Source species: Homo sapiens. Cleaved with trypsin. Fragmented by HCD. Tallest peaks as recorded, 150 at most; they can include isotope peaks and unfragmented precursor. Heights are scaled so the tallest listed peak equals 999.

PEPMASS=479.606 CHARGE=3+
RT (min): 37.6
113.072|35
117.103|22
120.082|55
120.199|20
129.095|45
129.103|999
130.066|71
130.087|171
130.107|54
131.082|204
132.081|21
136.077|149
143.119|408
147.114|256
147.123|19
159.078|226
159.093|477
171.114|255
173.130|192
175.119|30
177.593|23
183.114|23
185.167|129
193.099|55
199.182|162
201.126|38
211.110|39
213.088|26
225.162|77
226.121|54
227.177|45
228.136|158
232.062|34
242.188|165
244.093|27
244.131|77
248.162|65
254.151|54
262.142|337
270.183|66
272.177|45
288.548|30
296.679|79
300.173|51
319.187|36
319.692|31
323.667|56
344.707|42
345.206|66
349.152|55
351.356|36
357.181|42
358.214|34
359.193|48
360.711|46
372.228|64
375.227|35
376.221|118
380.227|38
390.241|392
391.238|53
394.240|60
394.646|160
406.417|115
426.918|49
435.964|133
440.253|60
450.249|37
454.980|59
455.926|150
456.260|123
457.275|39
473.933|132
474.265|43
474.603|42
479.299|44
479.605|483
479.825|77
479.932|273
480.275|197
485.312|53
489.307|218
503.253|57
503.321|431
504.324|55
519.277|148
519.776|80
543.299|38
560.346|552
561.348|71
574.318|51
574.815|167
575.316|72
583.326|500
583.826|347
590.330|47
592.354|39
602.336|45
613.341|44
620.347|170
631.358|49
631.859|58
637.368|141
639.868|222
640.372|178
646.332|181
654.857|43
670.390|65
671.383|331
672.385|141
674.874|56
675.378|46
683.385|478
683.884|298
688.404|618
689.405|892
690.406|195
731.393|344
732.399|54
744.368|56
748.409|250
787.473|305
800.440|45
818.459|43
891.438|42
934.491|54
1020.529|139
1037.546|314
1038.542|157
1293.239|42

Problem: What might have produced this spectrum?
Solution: {"ASLKGYQWLKDK": "85%", "ASIKGYQWLKDK": "15%"}
These differ only by I and L, which have the same mass.

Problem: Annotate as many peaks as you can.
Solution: 129.103 (y1-18); 689.405 (y5); 583.326 (y9^2+); 479.605 (p^3+); 683.385 (y11^2+); 159.093 (Imm-W); 503.321 (y4); 390.241 (y3); 583.826 (y9^2+ isotope); 262.142 (y2); 671.383 (y5-18); 1037.546 (y8); 683.884 (y11^2+ isotope); 147.114 (y1); 748.409 (b7); 159.078 (b2); 639.868 (y10^2+); 131.082 (a2); 690.406 (y5 isotope); 173.130 (SL-28 internal); 640.372 (y10^2+ isotope); 130.087 (y1-17); 620.347 (b6); 574.815 (y9-17^2+); 242.188 (LK internal); 1038.542 (y8 isotope); 455.926 (y11^3+); 136.077 (Imm-Y); 519.277 (y8^2+); 672.385 (y5-18 isotope); 1020.529 (y8-17); 473.933 (p-17^3+); 456.260 (y11^3+ isotope); 519.776 (y8^2+ isotope); 244.131 (y2-18); 575.316 (y9-17^2+ isotope); 345.206 (y5^2+); 372.228 (y3-18); 440.253 (b5-17); 631.859 (y10-17^2+ isotope); 674.874 (y11-17^2+); 504.324 (y4 isotope); 349.152 (GYQ internal); 130.107 (y1-18 isotope); 934.491 (b8); 254.151 (b3-18); 485.312 (y4-18); 574.318 (y9-18^2+); 300.173 (WL internal); 426.918 (y10^3+); 631.358 (y10-17^2+); 675.378 (y11-17^2+ isotope); 602.336 (b6-18); 272.177 (WL-28 internal); 800.440 (y6-17); 474.265 (p-17^3+ isotope); 474.603 (p-17^3+ 2nd isotope); 592.354 (a6); 457.275 (b5); 201.126 (SL internal); 543.299 (WLKD internal); 183.114 (SL-18 internal)